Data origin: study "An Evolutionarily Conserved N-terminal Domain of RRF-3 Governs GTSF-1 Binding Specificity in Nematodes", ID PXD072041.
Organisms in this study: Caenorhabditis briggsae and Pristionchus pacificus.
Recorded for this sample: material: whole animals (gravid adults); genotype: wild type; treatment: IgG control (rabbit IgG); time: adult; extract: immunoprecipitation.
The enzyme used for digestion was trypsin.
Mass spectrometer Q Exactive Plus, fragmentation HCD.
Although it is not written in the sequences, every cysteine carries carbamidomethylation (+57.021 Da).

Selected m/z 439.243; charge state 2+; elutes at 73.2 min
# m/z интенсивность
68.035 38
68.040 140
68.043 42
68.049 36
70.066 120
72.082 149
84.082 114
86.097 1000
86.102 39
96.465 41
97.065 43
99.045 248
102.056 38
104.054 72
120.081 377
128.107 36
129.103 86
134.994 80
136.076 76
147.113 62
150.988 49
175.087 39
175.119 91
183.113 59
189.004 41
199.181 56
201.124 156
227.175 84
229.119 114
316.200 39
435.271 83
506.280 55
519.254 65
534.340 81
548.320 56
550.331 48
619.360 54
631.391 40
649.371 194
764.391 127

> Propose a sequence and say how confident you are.
LDDVLFR, 98%

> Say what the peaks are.
* 86.097 = L/I immonium
* 120.081 = F immonium
* 649.371 = y5
* 201.124 = a2
* 72.082 = V immonium
* 764.391 = y6
* 229.119 = b2
* 175.119 = y1
* 435.271 = y3
* 534.340 = y4